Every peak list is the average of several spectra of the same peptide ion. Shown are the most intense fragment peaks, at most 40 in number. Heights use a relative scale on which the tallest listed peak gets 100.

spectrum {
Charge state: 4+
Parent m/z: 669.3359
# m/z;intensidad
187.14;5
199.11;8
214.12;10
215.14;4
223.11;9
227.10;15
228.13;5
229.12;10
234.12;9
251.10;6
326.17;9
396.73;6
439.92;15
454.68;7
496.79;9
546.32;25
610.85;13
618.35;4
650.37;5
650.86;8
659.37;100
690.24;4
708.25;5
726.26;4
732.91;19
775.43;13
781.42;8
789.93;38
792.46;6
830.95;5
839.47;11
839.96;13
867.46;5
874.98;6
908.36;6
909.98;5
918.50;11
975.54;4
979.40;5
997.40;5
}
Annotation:
792.46 y7+
396.73 y7++
496.79 y9++
546.32 y10++
610.85 y11++
659.37 y12++
439.92 y12+++
732.91 y13++
789.93 y14++
839.47 y15++
874.98 y16++
918.50 y17++
650.37 y18+++
251.10 b2+
726.26 b7+
997.40 b10+
775.43 y7-NH3+
975.54 y9-NH3+
650.86 y12-NH3++
781.42 y14-NH3++
830.95 y15-NH3++
909.98 y17-NH3++
708.25 b7-H2O+
908.36 b9-H2O+
979.40 b10-H2O+
223.11 a2+
187.14 internal TL-CO
199.11 internal PE-CO
214.12 internal VN
215.14 internal TL
227.10 internal PE
229.12 internal EV
326.17 internal PEV
618.35 internal PLHGGR
839.96 y15++ isotope
ID: YSDN(+0.98)GSTLSAVNFPEVSLPLHGGRR
Conf.: 0.99
Next best: none
Modifications: deamidation on N4
Elemental formula: C116H180N34O39
Share of listed intensity explained: 94%
Bonds covered: 12 of 24
Protein: D-3-phosphoglycerate dehydrogenase (serA, P0A9T0)
Organism: Escherichia coli

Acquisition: This one is from Escherichia coli. Spectra were acquired by HCD fragmentation.